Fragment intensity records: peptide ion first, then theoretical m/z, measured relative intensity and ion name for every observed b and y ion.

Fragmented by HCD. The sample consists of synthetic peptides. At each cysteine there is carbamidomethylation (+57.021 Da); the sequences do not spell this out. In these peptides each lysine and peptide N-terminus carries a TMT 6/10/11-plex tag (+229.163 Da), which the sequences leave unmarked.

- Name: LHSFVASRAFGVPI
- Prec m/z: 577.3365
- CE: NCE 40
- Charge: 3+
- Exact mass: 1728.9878
|M/Z|Intensity|Annotation|
|-----|-----|-----|
|229.155|100|y2|
|701.893|55|b11^2+|
|343.254|24|b1|
|480.313|12|b2|
|284.176|11|b3^2+|
|564.330|10|b8^2+|
|567.345|9|b3|
|240.660|7|b2^2+|
|714.414|6|b4|
|751.427|6|b12^2+|
|917.520|6|y9|
|357.710|5|b4^2+|
|673.383|5|b10^2+|
|442.763|4|b6^2+|
|599.848|4|b9^2+|
|407.245|3|b5^2+|
|813.482|3|b5|
|1016.589|3|y10|
|132.102|2|y1|

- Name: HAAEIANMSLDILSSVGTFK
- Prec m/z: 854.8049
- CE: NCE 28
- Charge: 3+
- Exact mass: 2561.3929
|M/Z|Intensity|Annotation|
|-----|-----|-----|
|691.850|100|b11^2+|
|681.413|74|y4|
|748.392|48|b12^2+|
|804.935|30|b13^2+|
|954.546|30|y7|
|1067.630|18|y8|
|867.514|17|y6|
|624.392|16|y3|
|376.276|15|y1|
|468.759|15|b7^2+|
|780.482|15|y5|
|523.344|14|y2|
|936.510|14|b7|
|848.451|13|b14^2+|
|577.795|12|b9^2+|
|534.279|11|b8^2+|
|822.467|9|b6|
|751.430|7|b5|
|634.337|6|b10^2+|
|1382.694|6|b11|
|970.011|5|b17^2+|
|1295.741|5|y10|
|411.737|4|b6^2+|
|638.346|4|b4|
|1267.667|4|b10|
|1495.778|4|b12|
|1154.583|3|b9|

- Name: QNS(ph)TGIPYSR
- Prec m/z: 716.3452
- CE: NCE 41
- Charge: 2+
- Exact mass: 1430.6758
|M/Z|Intensity|Annotation|
|-----|-----|-----|
|175.119|100|y1|
|522.267|66|y4|
|358.229|63|b1|
|472.272|32|b2|
|262.151|19|y2|
|692.373|12|y6|
|793.420|10|y7|
|425.214|6|y3|
|635.351|6|y5|
|797.339|2|b5|

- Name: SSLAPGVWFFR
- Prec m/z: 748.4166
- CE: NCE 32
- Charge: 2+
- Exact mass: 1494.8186
|M/Z|Intensity|Annotation|
|-----|-----|-----|
|588.355|100|b4|
|908.478|67|y7|
|841.498|53|b7|
|517.318|48|b3|
|175.119|42|y1|
|979.515|30|y8|
|317.202|29|b1|
|404.234|27|b2|
|1179.631|22|y10|
|1027.577|21|b8|
|742.430|16|b6|
|1092.599|13|y9|
|1174.646|12|b9|
|1321.714|10|b10|
|655.335|9|y4|
|322.187|7|y2|
|469.256|6|y3|
|811.425|4|y6|
|685.408|2|b5|
|754.404|2|y5|
|454.742|1|y7^2+|

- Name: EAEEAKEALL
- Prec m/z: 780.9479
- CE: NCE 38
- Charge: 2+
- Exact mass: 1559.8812
|M/Z|Intensity|Annotation|
|-----|-----|-----|
|658.859|100|b8^2+|
|623.340|96|b7^2+|
|359.213|48|b1|
|715.401|44|b9^2+|
|688.335|40|b4|
|559.292|33|b3|
|759.372|29|b5|
|558.819|27|b6^2+|
|430.250|20|b2|
|873.561|17|y6|
|1202.683|16|y9|
|1002.603|14|y7|
|1131.646|13|y8|
|802.524|11|y5|
|1245.673|5|b7|

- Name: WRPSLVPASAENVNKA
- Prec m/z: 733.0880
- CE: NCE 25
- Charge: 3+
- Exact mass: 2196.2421
|M/Z|Intensity|Annotation|
|-----|-----|-----|
|561.356|100|y3|
|712.398|100|b11^2+|
|769.420|50|b12^2+|
|818.954|50|b13^2+|

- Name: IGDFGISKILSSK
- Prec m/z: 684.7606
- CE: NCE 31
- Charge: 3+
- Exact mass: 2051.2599
|M/Z|Intensity|Annotation|
|-----|-----|-----|
|769.490|100|y10^2+|
|515.303|57|b3|
|855.514|46|y12^2+|
|695.429|39|b9^2+|
|751.971|30|b10^2+|
|663.424|27|y4|
|550.340|25|y3|
|638.887|23|b8^2+|
|343.254|18|b1|
|610.903|15|y7^2+|
|776.508|13|y5|
|795.487|10|b11^2+|
|376.276|9|y1|
|463.308|9|y2|
|832.477|8|b6|
|567.387|6|y6^2+|
|839.003|6|b12^2+|
|719.393|5|b5|
|827.003|5|y11^2+|
|400.276|4|b2|
|667.445|3|y8^2+|
|919.509|3|b7|

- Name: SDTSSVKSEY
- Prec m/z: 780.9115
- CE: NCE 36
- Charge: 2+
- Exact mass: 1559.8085
|M/Z|Intensity|Annotation|
|-----|-----|-----|
|432.229|100|b2|
|707.341|70|b5|
|755.414|62|y4|
|690.375|58|b9^2+|
|806.409|57|b6|
|582.337|46|b7^2+|
|1129.594|45|y8|
|620.309|28|b4|
|533.277|26|b3|
|1028.546|26|y7|
|625.853|23|b8^2+|
|1244.621|21|y9|
|317.202|20|b1|
|941.514|17|y6|
|854.482|15|y5|

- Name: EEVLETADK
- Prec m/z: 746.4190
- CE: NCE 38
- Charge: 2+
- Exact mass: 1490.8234
|M/Z|Intensity|Annotation|
|-----|-----|-----|
|376.276|100|y1|
|488.255|70|b2|
|359.213|40|b1|
|587.324|36|b3|
|700.408|20|b4|
|829.450|20|b5|
|663.387|16|y4|
|491.303|13|y2|
|562.340|12|y3|
|905.514|12|y6|
|792.430|11|y5|
|930.498|8|b6|
|1116.562|6|b8|
|1004.583|4|y7|
|1001.535|3|b7|
|1133.625|2|y8|

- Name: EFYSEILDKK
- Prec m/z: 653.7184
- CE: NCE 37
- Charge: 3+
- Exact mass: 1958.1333
|M/Z|Intensity|Annotation|
|-----|-----|-----|
|367.270|100|y2^2+|
|885.419|48|b5|
|359.213|47|b1|
|1226.614|42|b8|
|506.281|30|b2|
|800.971|30|y9^2+|
|376.276|29|y1|
|669.345|24|b3|
|998.503|21|b6|
|537.868|19|y5^2+|
|645.905|19|y7^2+|
|733.534|19|y2|
|727.437|18|y8^2+|
|756.377|16|b4|
|848.561|15|y3|
|961.645|15|y4|
|481.326|12|y4^2+|
|424.784|10|y3^2+|
|792.440|9|b9^2+|
|1111.587|9|b7|
|1290.803|6|y7|
|602.389|5|y6^2+|
|1074.729|5|y5|
|1203.771|3|y6|
|1453.867|2|y8|

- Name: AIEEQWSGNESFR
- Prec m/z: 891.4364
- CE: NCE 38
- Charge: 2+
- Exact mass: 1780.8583
|M/Z|Intensity|Annotation|
|-----|-----|-----|
|301.207|100|b1|
|800.435|62|b5|
|175.119|47|y1|
|543.334|46|b3|
|672.377|46|b4|
|414.291|44|b2|
|409.219|40|y3|
|796.358|23|y7|
|982.438|22|y8|
|1110.496|20|y9|
|1239.539|18|y10|
|986.514|16|b6|
|709.326|14|y6|
|1368.582|13|y11|
|1481.666|10|y12|
|1073.547|9|b7|
|322.187|8|y2|
|538.262|6|y4|
|1244.611|6|b9|
|652.305|5|y5|
|1130.568|4|b8|
|1373.653|4|b10|

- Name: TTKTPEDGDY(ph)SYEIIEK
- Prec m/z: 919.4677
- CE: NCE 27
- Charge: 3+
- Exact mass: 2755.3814
|M/Z|Intensity|Annotation|
|-----|-----|-----|
|616.350|100|b7^2+|
|702.375|19|b9^2+|
|1525.703|16|y10|
|1013.458|15|b13^2+|
|618.402|14|y3|
|376.276|13|y1|
|445.789|13|b4^2+|
|505.318|13|y2|
|558.837|11|b6^2+|
|1070.000|11|b14^2+|
|867.405|10|b11^2+|
|731.486|9|y4|
|860.529|9|y5|
|948.937|6|b12^2+|
|1126.542|6|b15^2+|
|1353.654|5|y8|
|395.265|4|b3^2+|
|823.889|4|b10^2+|
|933.916|4|y13^2+|
|644.861|3|b8^2+|
|1023.592|3|y6|
|1191.064|3|b16^2+|
|432.266|2|b2|
|1110.624|2|y7|

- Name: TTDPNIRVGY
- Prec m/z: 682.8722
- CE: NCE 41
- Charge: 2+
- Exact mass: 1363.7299
|M/Z|Intensity|Annotation|
|-----|-----|-----|
|818.452|100|y7|
|547.292|76|b3|
|758.388|24|b5|
|331.218|9|b1|
|432.266|7|b2|
|494.272|4|y4|
|607.356|4|y5|
|644.345|4|b4|
|182.081|3|y1|
|239.103|3|y2|
|514.290|3|b7^2+|
|871.472|3|b6|
|338.171|1|y3|
|721.399|1|y6|
|1034.526|1|y9|

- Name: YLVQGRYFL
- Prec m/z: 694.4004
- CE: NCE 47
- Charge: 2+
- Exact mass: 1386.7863
|M/Z|Intensity|Annotation|
|-----|-----|-----|
|506.318|100|b2|
|393.234|95|b1|
|605.386|53|b3|
|733.445|17|b4|
|279.170|13|y2|
|790.466|10|b5|
|882.483|10|y7|
|473.787|7|b6^2+|
|655.356|7|y5|
|132.102|4|y1|
|783.415|4|y6|
|995.567|4|y8|
|598.335|3|y4|